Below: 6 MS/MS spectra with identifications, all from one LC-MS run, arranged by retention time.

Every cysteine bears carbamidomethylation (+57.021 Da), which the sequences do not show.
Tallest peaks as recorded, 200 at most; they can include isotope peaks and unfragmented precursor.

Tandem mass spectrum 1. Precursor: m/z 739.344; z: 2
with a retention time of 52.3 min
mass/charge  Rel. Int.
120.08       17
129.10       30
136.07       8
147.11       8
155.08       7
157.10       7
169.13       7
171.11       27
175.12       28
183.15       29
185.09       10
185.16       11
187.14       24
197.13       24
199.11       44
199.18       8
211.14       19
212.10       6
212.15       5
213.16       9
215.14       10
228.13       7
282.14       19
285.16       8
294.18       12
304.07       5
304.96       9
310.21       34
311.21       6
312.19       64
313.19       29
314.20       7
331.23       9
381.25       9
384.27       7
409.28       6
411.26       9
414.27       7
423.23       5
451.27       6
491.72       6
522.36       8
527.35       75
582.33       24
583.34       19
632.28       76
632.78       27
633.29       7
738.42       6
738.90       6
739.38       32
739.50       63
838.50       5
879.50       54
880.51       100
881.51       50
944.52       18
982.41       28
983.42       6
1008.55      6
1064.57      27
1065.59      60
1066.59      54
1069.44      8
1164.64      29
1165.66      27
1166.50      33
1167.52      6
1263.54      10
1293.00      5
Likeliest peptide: TLPPSPNWYCSR
Probability: 0.90
Other candidates: none found
Modified residues: only the fixed ones
Bond coverage: 5 of 11
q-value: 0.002
Precursor neutral mass: 1476.673 Da
Assigned peaks: y1 175.12, y7 982.41, y7++ 491.72, y8 1069.44, y9 1166.50, y10 1263.54, y10++ 632.28, b2 215.14, b3 312.19, b2-H2O 197.13, b3-H2O 294.18, a2 187.14, PPS internal 282.14, Y immonium 136.07, b3 13C 313.19, b3 13C2 314.20, y10++ 13C 632.78, y10++ 13C2 633.29, y7 13C 983.42, y9 13C 1167.52

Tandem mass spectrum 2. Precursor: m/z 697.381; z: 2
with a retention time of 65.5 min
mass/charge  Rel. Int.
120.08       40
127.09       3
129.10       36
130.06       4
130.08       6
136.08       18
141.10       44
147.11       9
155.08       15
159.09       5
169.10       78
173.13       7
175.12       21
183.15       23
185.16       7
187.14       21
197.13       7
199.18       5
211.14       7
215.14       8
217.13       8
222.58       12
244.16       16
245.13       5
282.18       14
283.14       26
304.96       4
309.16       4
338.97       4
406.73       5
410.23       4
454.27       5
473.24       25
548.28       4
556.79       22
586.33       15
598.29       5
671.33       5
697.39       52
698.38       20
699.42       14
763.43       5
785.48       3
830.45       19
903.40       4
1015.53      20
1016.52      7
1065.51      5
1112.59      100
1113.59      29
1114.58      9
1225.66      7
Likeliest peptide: APLPGQMLLSGGPR
Probability: 0.99
Other candidates: none found
Modified residues: none
Bond coverage: 8 of 13
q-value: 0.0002
Precursor neutral mass: 1392.747 Da
Assigned peaks: y1 175.12, y5 473.24, y6 586.33, y7 699.42, y8 830.45, y10 1015.53, y11 1112.59, y11++ 556.79, y12 1225.66, b2 169.10, b3 282.18, y8-H2O++ 406.73, y11-NH3++ 548.28, a2 141.10, PG-CO internal 127.09, PG internal 155.08, PL-CO internal 183.15, PL internal 211.14, ML-CO internal 217.13, ML internal 245.13, PGQ internal 283.14, y11 13C 1113.59

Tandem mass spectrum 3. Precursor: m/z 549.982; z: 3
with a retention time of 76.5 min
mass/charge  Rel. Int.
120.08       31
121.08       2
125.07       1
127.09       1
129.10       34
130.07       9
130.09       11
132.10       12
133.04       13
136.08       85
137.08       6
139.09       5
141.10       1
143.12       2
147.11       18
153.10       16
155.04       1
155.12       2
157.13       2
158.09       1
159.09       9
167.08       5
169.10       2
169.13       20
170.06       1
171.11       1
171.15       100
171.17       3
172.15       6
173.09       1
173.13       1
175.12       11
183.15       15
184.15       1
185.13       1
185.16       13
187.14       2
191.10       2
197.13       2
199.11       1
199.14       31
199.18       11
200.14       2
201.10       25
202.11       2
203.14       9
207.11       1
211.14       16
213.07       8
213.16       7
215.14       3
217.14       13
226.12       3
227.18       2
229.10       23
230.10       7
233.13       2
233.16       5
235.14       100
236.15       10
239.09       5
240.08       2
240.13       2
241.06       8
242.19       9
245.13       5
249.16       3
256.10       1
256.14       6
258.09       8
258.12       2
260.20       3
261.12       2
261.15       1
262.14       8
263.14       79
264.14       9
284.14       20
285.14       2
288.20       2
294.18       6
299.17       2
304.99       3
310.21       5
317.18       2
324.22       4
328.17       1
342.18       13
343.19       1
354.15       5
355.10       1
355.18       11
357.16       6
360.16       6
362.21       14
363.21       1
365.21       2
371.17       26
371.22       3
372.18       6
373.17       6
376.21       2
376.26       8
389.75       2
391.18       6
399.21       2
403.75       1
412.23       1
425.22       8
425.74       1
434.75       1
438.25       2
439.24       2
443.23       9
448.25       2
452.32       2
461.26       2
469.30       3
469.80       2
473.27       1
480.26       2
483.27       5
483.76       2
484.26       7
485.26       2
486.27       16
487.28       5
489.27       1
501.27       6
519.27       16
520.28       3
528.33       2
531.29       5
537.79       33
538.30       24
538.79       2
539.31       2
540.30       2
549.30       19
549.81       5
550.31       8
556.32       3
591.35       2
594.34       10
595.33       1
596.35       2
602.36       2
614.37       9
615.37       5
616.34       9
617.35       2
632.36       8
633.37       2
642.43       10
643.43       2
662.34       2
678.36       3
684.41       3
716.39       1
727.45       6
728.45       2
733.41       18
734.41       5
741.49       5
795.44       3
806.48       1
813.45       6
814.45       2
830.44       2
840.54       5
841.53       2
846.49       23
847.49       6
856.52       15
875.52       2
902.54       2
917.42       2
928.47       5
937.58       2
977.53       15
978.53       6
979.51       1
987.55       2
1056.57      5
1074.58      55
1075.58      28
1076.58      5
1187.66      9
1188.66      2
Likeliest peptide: VVYVLPMLTIKEDK
Probability: 0.99
Other candidates: none found
Modified residues: none
Bond coverage: 12 of 13
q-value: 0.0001
Precursor neutral mass: 1646.924 Da
Assigned peaks: y1 147.11, y2 262.14, y3 391.18, y4 519.27, y5 632.36, y6 733.41, y7 846.49, y8 977.53, y8++ 489.27, y9 1074.58, y9++ 537.79, y10 1187.66, y10++ 594.34, b2 199.14, b3 362.21, y1-H2O 129.10, y1-NH3 130.09, y3-H2O 373.17, y4-H2O 501.27, y8-H2O++ 480.26, y9-H2O 1056.57, a2 171.15, VLP internal 310.21, LPM internal 342.18, IKE internal 371.22, PMLT internal 443.23, YVLP internal 473.27, PMLTI internal 556.32, Y immonium 136.08, Y immonium 13C 137.08, a2 13C 172.15, LPM internal 13C 343.19, y4 13C 520.28, y9++ 13C 538.30, y5 13C 633.37, y6 13C 734.41, y7 13C 847.49, y8 13C 978.53, y9 13C 1075.58, y9 13C2 1076.58, y10 13C 1188.66

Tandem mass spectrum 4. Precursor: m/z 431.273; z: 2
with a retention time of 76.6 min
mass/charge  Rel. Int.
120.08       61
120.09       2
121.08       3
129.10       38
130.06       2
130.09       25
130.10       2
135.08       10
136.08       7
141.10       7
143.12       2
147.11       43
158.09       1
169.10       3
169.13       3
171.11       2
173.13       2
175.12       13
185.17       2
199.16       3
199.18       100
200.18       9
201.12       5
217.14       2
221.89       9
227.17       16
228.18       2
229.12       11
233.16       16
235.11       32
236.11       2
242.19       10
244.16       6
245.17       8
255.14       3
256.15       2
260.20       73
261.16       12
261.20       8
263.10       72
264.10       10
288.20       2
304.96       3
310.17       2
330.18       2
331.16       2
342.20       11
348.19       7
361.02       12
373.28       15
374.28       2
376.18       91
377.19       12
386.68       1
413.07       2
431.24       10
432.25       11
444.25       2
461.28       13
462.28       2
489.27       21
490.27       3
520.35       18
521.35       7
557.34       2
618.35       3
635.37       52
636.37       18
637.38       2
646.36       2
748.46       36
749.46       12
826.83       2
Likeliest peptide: LLDFILK
Probability: 0.85
Other candidates: IIDFIIK - 0.10
I/L variants: identical fragment masses.
Modified residues: none
Bond coverage: 6 of 6
Precursor neutral mass: 860.531 Da
Assigned peaks, taking the likeliest candidate: y1 147.11, y2 260.20, y3 373.28, y4 520.35, y5 635.37, y6 748.46, b2 227.17, b3 342.20, b4 489.27, y1-H2O 129.10, y1-NH3 130.09, y2-H2O 242.19, y5-NH3 618.35, a2 199.18, a4 461.28, LD-CO internal 201.12, LD internal 229.12, FI-CO internal 233.16, DF-CO internal 235.11, FI internal 261.16, DF internal 263.10, LDF internal 376.18, F immonium 120.08, F immonium 13C 121.08, y1-H2O 13C 130.10, a2 13C 200.18, b2 13C 228.18, DF-CO internal 13C 236.11, y2 13C 261.20, DF internal 13C 264.10, y3 13C 374.28, LDF internal 13C 377.19, a4 13C 462.28, b4 13C 490.27, y4 13C 521.35, y5 13C 636.37, y5 13C2 637.38, y6 13C 749.46

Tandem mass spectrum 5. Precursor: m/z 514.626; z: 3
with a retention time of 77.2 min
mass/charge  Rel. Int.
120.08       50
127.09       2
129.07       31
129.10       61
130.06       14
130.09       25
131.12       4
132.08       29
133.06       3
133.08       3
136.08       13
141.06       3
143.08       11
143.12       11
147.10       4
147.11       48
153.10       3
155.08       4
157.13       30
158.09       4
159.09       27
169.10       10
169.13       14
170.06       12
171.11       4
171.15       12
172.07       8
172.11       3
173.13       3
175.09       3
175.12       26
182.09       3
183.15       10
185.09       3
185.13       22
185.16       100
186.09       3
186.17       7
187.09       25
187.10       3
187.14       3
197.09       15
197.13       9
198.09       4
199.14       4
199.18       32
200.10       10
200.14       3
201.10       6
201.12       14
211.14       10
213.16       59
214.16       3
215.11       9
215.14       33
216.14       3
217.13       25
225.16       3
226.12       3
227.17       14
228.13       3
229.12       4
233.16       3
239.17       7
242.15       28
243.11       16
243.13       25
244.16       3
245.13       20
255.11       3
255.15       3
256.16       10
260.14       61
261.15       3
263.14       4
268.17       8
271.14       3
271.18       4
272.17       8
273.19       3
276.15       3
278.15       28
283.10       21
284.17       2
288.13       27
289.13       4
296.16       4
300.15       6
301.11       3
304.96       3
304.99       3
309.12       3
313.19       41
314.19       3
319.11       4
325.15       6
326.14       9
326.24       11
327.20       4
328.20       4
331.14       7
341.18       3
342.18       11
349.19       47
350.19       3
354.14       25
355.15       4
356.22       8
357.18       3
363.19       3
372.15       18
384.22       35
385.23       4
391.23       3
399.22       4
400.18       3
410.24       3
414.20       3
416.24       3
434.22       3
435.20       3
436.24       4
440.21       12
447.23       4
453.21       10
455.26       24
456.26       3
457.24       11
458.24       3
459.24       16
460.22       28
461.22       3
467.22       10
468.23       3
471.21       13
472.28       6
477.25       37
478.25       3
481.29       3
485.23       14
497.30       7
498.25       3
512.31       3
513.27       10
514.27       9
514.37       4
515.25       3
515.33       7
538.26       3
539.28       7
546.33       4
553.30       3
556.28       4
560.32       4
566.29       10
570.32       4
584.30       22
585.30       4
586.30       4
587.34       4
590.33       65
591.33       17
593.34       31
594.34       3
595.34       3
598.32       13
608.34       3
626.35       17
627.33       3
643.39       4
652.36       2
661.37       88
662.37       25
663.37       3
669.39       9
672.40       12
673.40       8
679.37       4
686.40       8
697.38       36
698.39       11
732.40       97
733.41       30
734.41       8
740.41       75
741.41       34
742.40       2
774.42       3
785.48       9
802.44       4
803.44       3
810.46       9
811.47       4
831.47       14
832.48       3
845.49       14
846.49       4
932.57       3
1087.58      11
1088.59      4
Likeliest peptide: VIIEGGGALAALQAMK
Probability: 0.99
Other candidates: none found
Modified residues: none
Bond coverage: 12 of 15
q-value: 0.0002
Precursor neutral mass: 1540.856 Da
Assigned peaks: y1 147.11, y2 278.15, y3 349.19, y4 477.25, y5 590.33, y6 661.37, y7 732.40, y8 845.49, y12 1087.58, b2 213.16, b3 326.24, b7 626.35, b8 697.38, b9 810.46, y1-H2O 129.10, y1-NH3 130.09, y4-H2O 459.24, y4-NH3 460.22, b7-H2O 608.34, b8-H2O 679.37, a2 185.16, a8 669.39, GGG internal 172.07, GGA internal 186.09, GAL internal 242.15, GGGA internal 243.11, ALA internal 256.16, IEG internal 300.15, EGGG internal 301.11, ALQ internal 313.19, ALAA internal 327.20, QAM internal 331.14, IEGG internal 357.18, AALQ internal 384.22, a2 13C 186.17, b2 13C 214.16, ALQ internal 13C 314.19, y3 13C 350.19, AALQ internal 13C 385.23, y4-NH3 13C 461.22, y4 13C 478.25, y5 13C 591.33, y6 13C 662.37, b8 13C 698.39, y7 13C 733.41, y7 13C2 734.41, y8 13C 846.49, y12 13C 1088.59

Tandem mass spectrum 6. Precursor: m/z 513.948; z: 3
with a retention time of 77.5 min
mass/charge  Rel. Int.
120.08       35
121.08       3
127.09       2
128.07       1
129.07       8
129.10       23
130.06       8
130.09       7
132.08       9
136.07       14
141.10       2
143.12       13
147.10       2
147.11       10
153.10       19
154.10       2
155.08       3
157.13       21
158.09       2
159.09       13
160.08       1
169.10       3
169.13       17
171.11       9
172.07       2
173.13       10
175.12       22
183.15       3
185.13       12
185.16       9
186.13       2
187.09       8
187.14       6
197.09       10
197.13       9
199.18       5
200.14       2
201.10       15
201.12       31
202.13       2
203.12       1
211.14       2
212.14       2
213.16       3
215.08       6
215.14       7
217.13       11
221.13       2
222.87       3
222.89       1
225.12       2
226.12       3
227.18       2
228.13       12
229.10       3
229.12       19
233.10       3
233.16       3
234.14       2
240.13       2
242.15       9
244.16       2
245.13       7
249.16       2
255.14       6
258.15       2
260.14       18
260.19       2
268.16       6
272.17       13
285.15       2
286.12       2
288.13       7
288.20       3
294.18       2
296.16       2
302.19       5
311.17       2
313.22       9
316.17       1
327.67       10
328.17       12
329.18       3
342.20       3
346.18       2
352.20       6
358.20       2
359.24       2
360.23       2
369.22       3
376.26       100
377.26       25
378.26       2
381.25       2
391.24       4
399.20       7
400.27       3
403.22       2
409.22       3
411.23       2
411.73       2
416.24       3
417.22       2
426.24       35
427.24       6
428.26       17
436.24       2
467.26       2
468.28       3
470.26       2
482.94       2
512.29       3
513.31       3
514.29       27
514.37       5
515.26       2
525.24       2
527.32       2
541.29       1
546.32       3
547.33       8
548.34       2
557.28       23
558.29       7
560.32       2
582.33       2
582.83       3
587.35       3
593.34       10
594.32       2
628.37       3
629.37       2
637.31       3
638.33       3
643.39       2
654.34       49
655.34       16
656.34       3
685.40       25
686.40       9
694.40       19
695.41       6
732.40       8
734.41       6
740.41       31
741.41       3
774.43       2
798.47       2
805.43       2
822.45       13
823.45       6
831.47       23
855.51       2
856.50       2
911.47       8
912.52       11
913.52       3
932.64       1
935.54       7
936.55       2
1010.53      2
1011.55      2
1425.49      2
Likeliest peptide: AIMTLVSGIPMGPPR
Probability: 0.99
Other candidates: none found
Modified residues: none
Bond coverage: 11 of 14
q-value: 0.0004
Precursor neutral mass: 1538.822 Da
Assigned peaks: y1 175.12, y2 272.17, y3 369.22, y4 426.24, y5 557.28, y6 654.34, y6++ 327.67, y9 911.47, y10 1010.53, b2 185.13, b3 316.17, b4 417.22, y1-NH3 158.09, y2-NH3 255.14, y3-NH3 352.20, y4-NH3 409.22, y6-NH3 637.31, b4-H2O 399.20, b5-H2O 512.29, a2 157.13, GIP internal 268.16, PMG internal 286.12, IMT-H2O internal 328.17, IMT internal 346.18, y4 13C 427.24, y5 13C 558.29, y6 13C 655.34

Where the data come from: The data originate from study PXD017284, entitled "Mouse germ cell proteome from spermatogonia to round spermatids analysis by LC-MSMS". Organism of origin: Mus musculus. Sample details: material: male germ cells; fraction: fraction 5. The enzyme used for digestion was trypsin. For these measurements the instrument was Q Exactive HF and fragmentation was done by HCD.